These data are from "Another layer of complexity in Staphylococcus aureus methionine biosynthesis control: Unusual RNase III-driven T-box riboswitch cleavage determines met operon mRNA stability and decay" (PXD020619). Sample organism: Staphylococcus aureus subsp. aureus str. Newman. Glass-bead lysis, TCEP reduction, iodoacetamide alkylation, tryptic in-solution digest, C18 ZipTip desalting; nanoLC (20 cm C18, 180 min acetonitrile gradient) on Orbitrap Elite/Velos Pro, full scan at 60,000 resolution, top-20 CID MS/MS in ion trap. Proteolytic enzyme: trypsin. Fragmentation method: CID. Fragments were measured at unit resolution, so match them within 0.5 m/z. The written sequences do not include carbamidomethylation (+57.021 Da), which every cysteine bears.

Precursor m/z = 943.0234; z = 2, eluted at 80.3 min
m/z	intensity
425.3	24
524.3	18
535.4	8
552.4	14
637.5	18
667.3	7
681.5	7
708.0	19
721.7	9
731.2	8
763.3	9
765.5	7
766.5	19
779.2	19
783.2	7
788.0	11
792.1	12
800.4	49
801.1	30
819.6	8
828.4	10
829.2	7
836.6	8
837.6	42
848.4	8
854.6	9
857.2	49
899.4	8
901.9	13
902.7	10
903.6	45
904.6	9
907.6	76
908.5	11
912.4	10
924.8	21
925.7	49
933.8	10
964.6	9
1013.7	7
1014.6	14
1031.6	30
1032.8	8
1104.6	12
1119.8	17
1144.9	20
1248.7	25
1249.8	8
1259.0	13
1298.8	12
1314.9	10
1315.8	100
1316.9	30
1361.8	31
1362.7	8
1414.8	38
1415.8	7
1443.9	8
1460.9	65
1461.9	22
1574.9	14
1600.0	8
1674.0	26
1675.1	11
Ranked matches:
1. ATIGQVGNLQHELVNVGK[Label:13C(6)15N(2)] (0.99)
Calculated monoisotopic mass: 1884.0309 Da; Matched intensity: 75%; Cleavages seen: 14 of 17; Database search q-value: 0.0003; Protein: Large ribosomal subunit protein uL2 (rplB, A6QJ89); Species: Staphylococcus aureus
Ion assignments: 425.3 = y4 | 524.3 = y5 | 637.5 = y6 | 766.5 = y7 | 903.6 = y8 | 1031.6 = y9 | 1144.9 = y10 | 1315.8 = y12 | 1414.8 = y13 | 708.0 = y13++ | 1600.0 = y15 | 800.4 = y15++ | 857.2 = y16++ | 907.6 = y17++ | 854.6 = b9 | 1119.8 = b11 | 1248.7 = b12 | 1361.8 = b13 | 681.5 = b13++ | 1460.9 = b14 | 731.2 = b14++ | 1574.9 = b15 | 788.0 = b15++ | 1674.0 = b16 | 1013.7 = y9-H2O | 1014.6 = y9-NH3 | 1298.8 = y12-NH3 | 552.4 = b6-H2O | 836.6 = b9-H2O | 964.6 = b10-H2O | 1443.9 = b14-NH3 | 837.6 = b16++ or b9-NH3 | 904.6 = y8 isotope | 1032.8 = y9 isotope | 1249.8 = b12 isotope | 1316.9 = y12 isotope | 1362.7 = b13 isotope | 1415.8 = y13 isotope | 1461.9 = b14 isotope | 1675.1 = b16 isotope